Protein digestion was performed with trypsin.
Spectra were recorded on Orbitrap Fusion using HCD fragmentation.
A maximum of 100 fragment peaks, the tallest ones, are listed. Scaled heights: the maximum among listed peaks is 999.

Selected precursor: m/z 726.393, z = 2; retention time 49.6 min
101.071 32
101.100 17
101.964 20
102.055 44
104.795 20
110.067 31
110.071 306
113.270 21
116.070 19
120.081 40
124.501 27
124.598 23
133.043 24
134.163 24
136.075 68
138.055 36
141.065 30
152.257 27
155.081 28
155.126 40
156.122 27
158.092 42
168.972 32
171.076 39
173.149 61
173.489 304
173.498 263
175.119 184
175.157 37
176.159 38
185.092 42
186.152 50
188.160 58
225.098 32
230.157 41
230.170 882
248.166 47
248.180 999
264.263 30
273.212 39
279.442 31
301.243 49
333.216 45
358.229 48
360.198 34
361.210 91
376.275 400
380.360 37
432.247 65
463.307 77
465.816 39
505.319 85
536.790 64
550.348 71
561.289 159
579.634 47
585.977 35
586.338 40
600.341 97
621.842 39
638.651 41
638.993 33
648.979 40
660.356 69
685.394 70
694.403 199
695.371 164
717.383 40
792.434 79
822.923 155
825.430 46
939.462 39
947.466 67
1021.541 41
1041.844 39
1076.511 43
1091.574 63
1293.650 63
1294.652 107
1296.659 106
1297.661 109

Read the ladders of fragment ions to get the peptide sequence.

With a charge of 2+, the precursor at m/z 726.393 amounts to 1450.771 Da as a neutral molecule.

y ladder from the C-terminus, baseline water + proton = 19.018:
y1 376.275: +357.257 = K(+229.16)
y2 505.319: +129.044 = E
y ion 792.434: +287.115 = maybe T + W; order not shown
y ion 1091.574: +299.140 = unidentified residues
Final y -> MH+: 360.20 = M with the terminal +229.16

b ions read from the N-terminal end; the starting point is a proton (1.007):
b1 361.210: +360.203 = M with the terminal +229.16
b2 432.247: +71.037 = A
b3 561.289: +129.042 = E
b4 660.356: +99.067 = V
b ion 947.466: +287.110 = maybe T + W; order not shown
b ion 1076.511: +129.045 = E
(MH+ - H2O) less the final b ion: 357.26 = K(+229.16)

Result: (tmt)-MAEV[287.110 Da]EK(tmt), incomplete where a mass is shown.

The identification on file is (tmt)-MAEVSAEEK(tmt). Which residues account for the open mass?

The gap of 287.110 is SAE, calculated 287.112.
The peptide's calculated mass is 1450.774 Da.

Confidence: secure, 99%
Fragment annotation: 102.055 [Imm-E] | 230.170 [cleaved tag] | 333.216 [a1] | 361.210 [b1] | 376.275 [y1] | 432.247 [b2] | 505.319 [y2] | 561.289 [b3] | 660.356 [b4] | 717.383 [parent-18^2] | 792.434 [y5] | 947.466 [b7] | 1076.511 [b8] | 1091.574 [y8]